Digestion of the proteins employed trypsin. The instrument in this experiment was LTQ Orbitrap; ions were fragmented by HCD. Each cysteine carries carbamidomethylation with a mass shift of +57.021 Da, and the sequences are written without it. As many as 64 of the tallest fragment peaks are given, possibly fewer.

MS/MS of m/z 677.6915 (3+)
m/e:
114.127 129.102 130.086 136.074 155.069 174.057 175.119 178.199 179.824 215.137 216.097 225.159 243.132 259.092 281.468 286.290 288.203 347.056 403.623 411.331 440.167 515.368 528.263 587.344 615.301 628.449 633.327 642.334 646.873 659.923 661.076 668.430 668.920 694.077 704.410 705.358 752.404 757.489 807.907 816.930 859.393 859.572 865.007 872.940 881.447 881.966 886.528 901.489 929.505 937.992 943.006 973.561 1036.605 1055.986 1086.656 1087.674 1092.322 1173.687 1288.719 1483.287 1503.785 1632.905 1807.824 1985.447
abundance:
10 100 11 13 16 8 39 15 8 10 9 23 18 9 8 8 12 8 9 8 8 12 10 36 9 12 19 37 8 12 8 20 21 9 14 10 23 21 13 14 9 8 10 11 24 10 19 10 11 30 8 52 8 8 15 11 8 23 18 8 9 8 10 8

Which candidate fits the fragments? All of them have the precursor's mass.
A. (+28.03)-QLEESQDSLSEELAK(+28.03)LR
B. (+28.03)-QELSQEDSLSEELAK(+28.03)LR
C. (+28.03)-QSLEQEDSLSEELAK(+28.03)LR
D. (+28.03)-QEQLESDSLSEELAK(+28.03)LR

(+28.03)-QLEESQDSLSEELAK(+28.03)LR, candidate A. Matched b and y ions stand at 18 for A, 13 for B, 12 for C and 12 for D.

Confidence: 0.90
Ions assigned: 129.102 (a1) | 175.119 (y1) | 215.137 (internal LE-CO) | 216.097 (internal SQ) | 243.132 (internal LE) | 259.092 (internal EE) | 288.203 (y2) | 515.368 (y4) | 528.263 (b4) | 587.344 (y10^2+) | 615.301 (b5) | 628.449 (y5) | 752.404 (y13^2+) | 757.489 (y6) | 807.907 (y14-H2O^2+) | 816.930 (y14^2+) | 872.940 (y15-NH3^2+) | 881.447 (y15^2+) | 886.528 (y7) | 937.992 (y16^2+) | 973.561 (y8) | 1086.656 (y9) | 1173.687 (y10) | 1288.719 (y11) | 1503.785 (y13)